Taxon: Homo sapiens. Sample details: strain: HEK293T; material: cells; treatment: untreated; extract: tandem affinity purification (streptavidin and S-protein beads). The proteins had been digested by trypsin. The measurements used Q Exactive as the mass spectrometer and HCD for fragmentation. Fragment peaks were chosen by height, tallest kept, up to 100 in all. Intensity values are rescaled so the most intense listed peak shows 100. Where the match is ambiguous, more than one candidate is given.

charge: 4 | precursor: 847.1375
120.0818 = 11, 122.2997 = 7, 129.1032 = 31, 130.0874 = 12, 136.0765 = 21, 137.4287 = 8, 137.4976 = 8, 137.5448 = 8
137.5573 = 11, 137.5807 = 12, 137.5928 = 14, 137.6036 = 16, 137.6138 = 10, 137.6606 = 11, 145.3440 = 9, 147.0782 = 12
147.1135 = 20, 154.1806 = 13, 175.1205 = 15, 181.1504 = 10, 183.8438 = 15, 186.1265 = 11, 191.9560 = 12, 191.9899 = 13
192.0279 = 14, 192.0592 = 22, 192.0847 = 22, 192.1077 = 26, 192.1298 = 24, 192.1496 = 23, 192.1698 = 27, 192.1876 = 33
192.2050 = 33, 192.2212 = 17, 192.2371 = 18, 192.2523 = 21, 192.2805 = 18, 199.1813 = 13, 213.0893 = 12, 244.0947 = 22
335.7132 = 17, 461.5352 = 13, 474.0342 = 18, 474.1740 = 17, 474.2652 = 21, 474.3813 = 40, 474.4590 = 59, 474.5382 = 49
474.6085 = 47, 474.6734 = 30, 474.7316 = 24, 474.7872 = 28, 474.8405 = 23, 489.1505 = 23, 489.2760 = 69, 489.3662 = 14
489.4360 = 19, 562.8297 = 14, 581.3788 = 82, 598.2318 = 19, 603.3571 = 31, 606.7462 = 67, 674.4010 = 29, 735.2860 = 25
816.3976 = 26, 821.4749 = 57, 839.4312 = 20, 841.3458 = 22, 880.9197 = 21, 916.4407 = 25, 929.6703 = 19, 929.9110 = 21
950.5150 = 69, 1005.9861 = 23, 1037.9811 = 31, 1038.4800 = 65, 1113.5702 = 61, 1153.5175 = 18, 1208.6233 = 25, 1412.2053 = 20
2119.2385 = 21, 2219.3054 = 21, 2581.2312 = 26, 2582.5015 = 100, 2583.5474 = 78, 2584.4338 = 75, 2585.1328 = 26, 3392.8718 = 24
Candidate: SKDHEEDQENVNEAEM[+15.9949]EEIYEFAATQRK (90%)
Mods: oxidation on M16; Chemical formula: C140H213N39O57S; Calculated monoisotopic mass: 3384.4688 Da; Precursor error: +15.4 ppm; Intensity explained: 28%; Bonds covered: 12 of 27; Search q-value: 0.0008; Protein match: Structure-specific endonuclease subunit SLX4 (SLX4, Q8IY92); Organism: Homo sapiens; Precursor neutral mass: 3384.521 Da; Residues whose order the peaks leave open: S1-D7, Q8-N10, N12-E13, M16-I19, A24-R27
Fragment annotation: y1 147.1135; y5 603.3571; y6 674.4010; y7 821.4749; y8 950.5150; y9 1113.5702; y13++ 816.3976; y14++ 880.9197; y15++ 916.4407; y17++ 1037.9811; b7 841.3458; b10++ 606.7462; y1-H2O 129.1032; y1-NH3 130.0874; y17-CH4SO++ 1005.9861; b10-NH3++ 598.2318; immonium F 120.0818; immonium Y 136.0765; y17++ isotope 1038.4800